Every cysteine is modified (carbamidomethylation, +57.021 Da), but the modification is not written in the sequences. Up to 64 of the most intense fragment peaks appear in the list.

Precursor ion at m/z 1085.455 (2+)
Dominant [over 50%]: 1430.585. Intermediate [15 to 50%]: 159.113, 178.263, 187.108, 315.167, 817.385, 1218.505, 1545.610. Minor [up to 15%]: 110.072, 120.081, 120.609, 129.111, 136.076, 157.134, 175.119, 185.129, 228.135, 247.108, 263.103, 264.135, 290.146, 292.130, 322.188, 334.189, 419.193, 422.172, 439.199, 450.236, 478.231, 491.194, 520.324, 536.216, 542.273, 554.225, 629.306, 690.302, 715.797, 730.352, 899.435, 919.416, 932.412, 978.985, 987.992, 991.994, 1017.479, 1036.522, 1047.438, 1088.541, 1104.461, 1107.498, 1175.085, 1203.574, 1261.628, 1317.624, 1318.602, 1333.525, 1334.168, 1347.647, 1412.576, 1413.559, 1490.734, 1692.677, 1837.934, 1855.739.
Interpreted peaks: Imm-F (120.081); Imm-Y (136.076); a2 (159.113); y1 (175.119); b2 (187.108); int. VQ (228.135); int. FD (263.103); int. QY-CO (264.135); int. QY (292.130); b3 (315.167); y2 (322.188); int. QYF (439.199); a4 (450.236); b4 (478.231); y4 (542.273); int. QYFD (554.225); y5 (629.306); y13^2 (715.797); y6 (730.352); y7 (817.385); y8 (932.412); y9 (1047.438); y10 (1104.461); y11 (1218.505); y12 (1333.525); y13-H2O (1412.576); y13-NH3 (1413.559); y13 (1430.585); y14 (1545.610); y15 (1692.677); y16 (1855.739)
Assignment: SVQYFDPDNGDDSTSGYFR - 99%
Mods: none
Formula: C94H128N24O36
Explained intensity: 66%
Protein: Porin (ropAch2, Q2K7H2)
Neutral mass: 2168.895 Da
Peptide ends: one end was not made by the enzyme
Residues whose order the peaks leave open: S1-V2, G16-Y17

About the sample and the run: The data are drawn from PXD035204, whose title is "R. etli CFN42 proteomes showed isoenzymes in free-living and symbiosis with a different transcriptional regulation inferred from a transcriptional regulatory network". The sample material stems from Rhizobium etli CFN 42. Recorded for this sample: strain: CFN42; material: free-living cells; setting: free-living culture; time: 6 h growth; medium: minimal medium with ammonium chloride and succinate. The proteins had been digested by trypsin. Which instrument and fragmentation? LTQ and HCD.